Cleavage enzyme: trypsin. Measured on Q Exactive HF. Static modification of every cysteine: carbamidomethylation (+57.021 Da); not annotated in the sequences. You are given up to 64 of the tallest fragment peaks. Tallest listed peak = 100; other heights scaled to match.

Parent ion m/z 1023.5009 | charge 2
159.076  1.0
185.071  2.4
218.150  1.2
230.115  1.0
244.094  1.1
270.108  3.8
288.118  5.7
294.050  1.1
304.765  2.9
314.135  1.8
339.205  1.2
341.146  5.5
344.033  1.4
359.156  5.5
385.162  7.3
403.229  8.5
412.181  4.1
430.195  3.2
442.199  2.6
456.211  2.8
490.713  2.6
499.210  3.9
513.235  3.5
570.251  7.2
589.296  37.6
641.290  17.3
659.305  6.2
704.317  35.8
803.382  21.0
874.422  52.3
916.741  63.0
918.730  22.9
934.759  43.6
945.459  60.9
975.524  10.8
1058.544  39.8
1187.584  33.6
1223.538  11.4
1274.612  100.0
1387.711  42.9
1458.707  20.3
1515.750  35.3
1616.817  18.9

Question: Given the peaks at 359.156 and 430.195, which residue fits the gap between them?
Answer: The step is 71.039; alanine (A) has residue mass 71.037 and matches it.

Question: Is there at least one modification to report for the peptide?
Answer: No, none to report.

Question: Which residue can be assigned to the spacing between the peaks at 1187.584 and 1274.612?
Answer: They sit 87.028 apart, and that matches serine (S) (residue mass 87.032).

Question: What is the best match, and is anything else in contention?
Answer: ASEAATGALSEIAAVDGEGGAAK, probability 99%

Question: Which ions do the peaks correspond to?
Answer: b2 = 159.08, y2 = 218.15, int(ATG) = 230.12, int(GEG) = 244.09, b3-18 = 270.11, b3 = 288.12, b4-18 = 341.15, b4 = 359.16, y5 = 403.23, b5-18 = 412.18, b5 = 430.20, b6-18 = 513.24, b7-18 = 570.25, y7 = 589.30, b8-18 = 641.29, b8 = 659.31, y8 = 704.32, y9 = 803.38, y10 = 874.42, y11 = 945.46, y12 = 1058.54, y13 = 1187.58, y14 = 1274.61, y15 = 1387.71, y17 = 1515.75, y18 = 1616.82

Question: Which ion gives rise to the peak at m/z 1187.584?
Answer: At m/z 1187.584 the ion is y13, which denotes the last 13 residues (EIAAVDGEGGAAK), charge 1+.

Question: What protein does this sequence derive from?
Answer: ADP-ribosylglycohydrolase (CHLRE_11g477950v5, A0A2K3D8I0), residues 950 to 972.

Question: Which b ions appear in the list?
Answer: b2, b3, b4, b5 and b8.

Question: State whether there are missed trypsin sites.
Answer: None were missed.